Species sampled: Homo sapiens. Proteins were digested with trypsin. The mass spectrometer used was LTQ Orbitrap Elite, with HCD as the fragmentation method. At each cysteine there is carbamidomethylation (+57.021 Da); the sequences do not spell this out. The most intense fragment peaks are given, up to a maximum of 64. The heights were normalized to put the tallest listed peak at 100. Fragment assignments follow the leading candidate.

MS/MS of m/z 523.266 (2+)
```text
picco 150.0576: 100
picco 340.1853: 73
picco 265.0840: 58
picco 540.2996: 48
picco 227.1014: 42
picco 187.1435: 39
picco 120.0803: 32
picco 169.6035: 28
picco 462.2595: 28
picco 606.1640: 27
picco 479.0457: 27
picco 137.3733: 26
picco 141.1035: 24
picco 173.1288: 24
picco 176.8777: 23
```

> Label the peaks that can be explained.
150.06 is y1+ +M | 265.08 is y2+ +D | 340.19 is b3+ +IPE | 540.30 is b5+ +IS | 227.10 is PE internal

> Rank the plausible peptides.
#1 IPEISIQDM - firm, 99%

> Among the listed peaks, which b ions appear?
b3 and b5.

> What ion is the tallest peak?
The signal at m/z 150.0576 is annotated y1+: the last residue (M), charge 1+.

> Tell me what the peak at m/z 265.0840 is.
The peak at m/z 265.0840 belongs to y2+, i.e. the last 2 residues (DM), charge 1+.